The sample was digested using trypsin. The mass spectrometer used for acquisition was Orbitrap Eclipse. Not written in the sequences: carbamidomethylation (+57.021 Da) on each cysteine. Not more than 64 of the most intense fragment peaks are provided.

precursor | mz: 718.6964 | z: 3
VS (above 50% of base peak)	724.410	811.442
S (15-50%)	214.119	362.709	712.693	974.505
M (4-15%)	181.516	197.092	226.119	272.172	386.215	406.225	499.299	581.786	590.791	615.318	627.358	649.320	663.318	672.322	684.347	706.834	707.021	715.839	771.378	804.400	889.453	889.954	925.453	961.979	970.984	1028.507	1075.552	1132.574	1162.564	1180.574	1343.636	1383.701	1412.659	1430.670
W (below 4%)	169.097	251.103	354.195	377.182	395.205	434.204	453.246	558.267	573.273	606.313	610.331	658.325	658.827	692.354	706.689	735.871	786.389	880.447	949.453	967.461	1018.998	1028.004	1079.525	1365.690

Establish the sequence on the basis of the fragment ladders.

The neutral mass is 2153.067 Da for the 3+ precursor at m/z 718.6964.

Beginning at water plus a proton (19.018), read the y ions from the C-terminus:
y2 272.172: +253.154 = possibly P + R
y3 386.215: +114.043 = N
y4 499.299: +113.084 = L/I
y5 627.358: +128.059 = Q
y6 724.410: +97.052 = P
y7 811.442: +87.032 = S
y8 974.505: +163.063 = Y
y9 1075.552: +101.047 = T
y10 1132.574: +57.022 = G
y(n) 1383.701: +251.127 = residues not identified by this step
The whole peptide (MH+) lies 770.37 above the last y ion, matching residues not identified by this step

b ladder, starting at 1.007 for a proton, read from the N-terminus:
b2 214.119: +213.112 = possibly G + R, or N + V
b3 377.182: +163.063 = Y
b4 434.204: +57.022 = G
b6 684.347: +250.143 = possibly H + L/I
b7 771.378: +87.031 = S
b9 925.453: +154.075 = possibly G + P
b11 1079.525: +154.072 = possibly G + P
b12 1180.574: +101.049 = T
b13 1343.636: +163.062 = Y
b14 1430.670: +87.034 = S

Given the precursor mass, the b ion at 925.453 and the y ion at 1132.574 break bonds that are 97.05 apart: P

These singly charged ions give only part of the sequence: [gap 213.112]YG[gap 250.143]S[gap 154.075]PGTYSPQLN[gap 253.154]. L = Leu or Ile.

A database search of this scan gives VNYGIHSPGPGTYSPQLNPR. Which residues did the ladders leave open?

213.112 Da is VN, whose residues add up to 213.111.
250.143 Da is IH, whose residues add up to 250.143.
154.075 Da is PG, whose residues add up to 154.074.
253.154 Da is PR, whose residues add up to 253.154.
Calculated mass 2153.065 Da; observed 2153.067 Da.

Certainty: 0.99
Matched peaks: 724.41 [y6], 811.44 [y7], 362.71 [y6++], 712.69 [prec-H2O+++], 974.51 [y8], 214.12 [b2], 970.98 [y18++], 499.30 [y4], 406.23 [y7++], 272.17 [y2], 715.84 [b14++], 627.36 [y5], 590.79 [b12++], 581.79 [b12-H2O++], 386.22 [y3], 1383.70 [y13], 771.38 [b7], 706.83 [b14-H2O++], 925.45 [b9], 663.32 [b13-H2O++], 1180.57 [b12], 1430.67 [b14], 1162.56 [b12-H2O], 889.95 [y17++ M+1], 226.12 [internal PQ], 615.32 [y11++], 672.32 [b13++], 889.45 [y17++], 1343.64 [b13], 197.09 [b2-NH3], 1132.57 [y10], 1412.66 [b14-H2O], 1028.51 [y19++ M+1], 804.40 [y15++], 684.35 [b6], 961.98 [y18-H2O++], 1075.55 [y9], 880.45 [y17-H2O++], 1079.53 [b11], 354.20 [y6-NH3++], 692.35 [y13++], 1028.00 [y19++], 606.31 [y11-H2O++], 453.25 [internal PQLN], 1019.00 [y19-H2O++], 434.20 [b4], 395.21 [internal GIHS], 735.87 [y14++], 377.18 [b3], 251.10 [internal YS], 610.33 [y5-NH3], 1365.69 [y13-H2O]